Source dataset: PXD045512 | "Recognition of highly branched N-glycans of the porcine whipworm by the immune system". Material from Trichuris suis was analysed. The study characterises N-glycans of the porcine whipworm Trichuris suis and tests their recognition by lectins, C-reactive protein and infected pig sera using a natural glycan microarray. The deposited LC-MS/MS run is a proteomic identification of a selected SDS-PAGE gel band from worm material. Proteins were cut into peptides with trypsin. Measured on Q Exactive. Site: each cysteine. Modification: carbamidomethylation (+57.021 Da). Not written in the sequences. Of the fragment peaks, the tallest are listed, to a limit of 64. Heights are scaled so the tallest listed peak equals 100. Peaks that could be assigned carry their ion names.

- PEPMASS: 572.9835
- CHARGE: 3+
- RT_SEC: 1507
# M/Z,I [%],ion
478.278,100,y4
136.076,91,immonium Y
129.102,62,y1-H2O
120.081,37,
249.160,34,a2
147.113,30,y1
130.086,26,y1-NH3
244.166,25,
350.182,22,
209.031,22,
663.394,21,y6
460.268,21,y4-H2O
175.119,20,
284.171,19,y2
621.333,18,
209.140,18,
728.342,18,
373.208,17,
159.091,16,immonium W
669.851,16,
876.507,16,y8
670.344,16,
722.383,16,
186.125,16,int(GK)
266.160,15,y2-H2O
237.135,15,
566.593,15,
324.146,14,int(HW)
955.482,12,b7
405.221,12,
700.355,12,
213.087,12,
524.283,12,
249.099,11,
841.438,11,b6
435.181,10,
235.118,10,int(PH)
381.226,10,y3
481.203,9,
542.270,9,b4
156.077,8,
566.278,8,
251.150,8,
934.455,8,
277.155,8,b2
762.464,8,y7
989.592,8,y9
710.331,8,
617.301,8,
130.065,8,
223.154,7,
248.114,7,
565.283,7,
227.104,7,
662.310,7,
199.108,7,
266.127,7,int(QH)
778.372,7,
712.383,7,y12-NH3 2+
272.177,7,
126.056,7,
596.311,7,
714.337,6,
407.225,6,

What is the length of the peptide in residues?
The peptide has 14 residues.

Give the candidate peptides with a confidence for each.
YLQHWINVGKPPHK (prob. 99%)

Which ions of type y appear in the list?
y1, y2, y3, y4, y6, y7, y8 and y9.

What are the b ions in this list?
b2, b4, b6 and b7.